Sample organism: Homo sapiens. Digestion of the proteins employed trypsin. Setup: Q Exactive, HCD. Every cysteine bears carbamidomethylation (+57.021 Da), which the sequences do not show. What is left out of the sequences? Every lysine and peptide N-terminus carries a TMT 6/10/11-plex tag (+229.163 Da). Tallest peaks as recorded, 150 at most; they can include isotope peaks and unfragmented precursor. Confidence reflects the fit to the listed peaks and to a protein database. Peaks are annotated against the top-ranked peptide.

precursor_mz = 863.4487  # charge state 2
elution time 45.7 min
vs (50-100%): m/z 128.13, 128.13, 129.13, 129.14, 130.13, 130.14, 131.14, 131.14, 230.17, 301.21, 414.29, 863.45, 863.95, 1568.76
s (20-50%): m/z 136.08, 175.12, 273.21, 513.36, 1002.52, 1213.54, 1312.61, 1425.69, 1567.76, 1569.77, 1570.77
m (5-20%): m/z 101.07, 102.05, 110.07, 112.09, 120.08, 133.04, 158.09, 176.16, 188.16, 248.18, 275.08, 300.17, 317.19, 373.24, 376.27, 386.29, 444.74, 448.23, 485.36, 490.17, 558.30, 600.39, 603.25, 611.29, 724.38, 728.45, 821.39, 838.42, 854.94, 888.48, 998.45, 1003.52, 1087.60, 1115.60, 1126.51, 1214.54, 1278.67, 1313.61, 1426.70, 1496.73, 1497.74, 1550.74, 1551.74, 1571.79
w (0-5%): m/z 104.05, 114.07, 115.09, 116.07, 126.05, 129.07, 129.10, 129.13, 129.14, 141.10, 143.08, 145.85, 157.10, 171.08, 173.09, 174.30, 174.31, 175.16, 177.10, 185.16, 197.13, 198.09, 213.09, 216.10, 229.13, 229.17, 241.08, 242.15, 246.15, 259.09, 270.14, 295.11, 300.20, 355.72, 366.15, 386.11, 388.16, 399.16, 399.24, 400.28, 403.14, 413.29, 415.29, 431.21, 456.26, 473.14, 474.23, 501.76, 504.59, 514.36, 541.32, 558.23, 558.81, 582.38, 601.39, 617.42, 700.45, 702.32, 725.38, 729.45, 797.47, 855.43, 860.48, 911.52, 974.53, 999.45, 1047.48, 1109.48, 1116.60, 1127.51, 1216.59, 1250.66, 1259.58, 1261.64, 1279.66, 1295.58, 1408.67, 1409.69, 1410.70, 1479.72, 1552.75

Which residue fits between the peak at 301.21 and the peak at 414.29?
The gap is 113.08, which matches leucine or isoleucine (L/I), residue mass 113.08.

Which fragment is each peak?
y1 +R = 175.12; y2 +A = 246.15; y3 +A = 317.19; y4 +M = 448.23; y5 +Y = 611.29; y6 +L = 724.38; y7 +N = 838.42; y8 +C = 998.45; y9 +Q = 1126.51; y10 +S = 1213.54; y11 +V = 1312.61; y12 +L = 1425.69; b1 +A = 301.21; b2 +L = 414.29; b3 +V = 513.36; b4 +S = 600.39; b5 +Q = 728.45; b6 +C = 888.48; b7 +N = 1002.52; b8 +L = 1115.60; b9 +Y = 1278.67; b10 +M = 1409.69; y1-NH3 = 158.09; y2-NH3 = 229.13; y3-NH3 = 300.17; y4-NH3 = 431.21; y7-NH3 = 821.39; y9-NH3 = 1109.48; y11-NH3 = 1295.58; y12-NH3 = 1408.67; b4-H2O = 582.38; b9-NH3 = 1261.64; a1 = 273.21; a2 = 386.29; a3 = 485.36; a5 = 700.45; a6 = 860.48; a7 = 974.53; a8 = 1087.60; a9 = 1250.66; precursor-NH3^2 = 854.94; precursor^2 = 863.45; int(AA-CO) = 115.09; int(AA) = 143.08; int(SQ-H2O) = 198.09; int(SQ) = 216.10; int(CN) = 275.08; int(YM) = 295.11; int(YMA) = 366.15; int(CNL) = 388.16; int(QCN) = 403.14; int(SQCN) = 490.17; imm Q = 101.07; imm M = 104.05; imm R-NH3 = 112.09; imm C(cam) = 133.04; imm Y = 136.08; intact tag = 230.17; tag reporter = 128.13; tag reporter = 128.13; tag reporter = 129.13; tag reporter = 129.13; tag reporter = 129.14; tag reporter = 129.14; tag reporter = 130.13; tag reporter = 130.14; tag reporter = 131.14; tag reporter = 131.14; b2 isotope = 415.29; b3 isotope = 514.36; b4 isotope = 601.39; y6 isotope = 725.38; b5 isotope = 729.45; precursor-NH3^2 isotope = 855.43; precursor^2 isotope = 863.95; y8 isotope = 999.45; b7 isotope = 1003.52; b8 isotope = 1116.60; y9 isotope = 1127.51; y10 isotope = 1214.54; y11 isotope = 1313.61; b10 isotope = 1410.70; y12 isotope = 1426.70

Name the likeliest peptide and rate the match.
1) ALVSQCNLYMAAR: 99%

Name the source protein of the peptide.
Cysteine--tRNA ligase, cytoplasmic (CARS1, P49589), residues 520 to 532.

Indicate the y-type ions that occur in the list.
y1, y2, y3, y4, y5, y6, y7, y8, y9, y10, y11 and y12.

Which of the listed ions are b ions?
b1, b2, b3, b4, b5, b6, b7, b8, b9 and b10.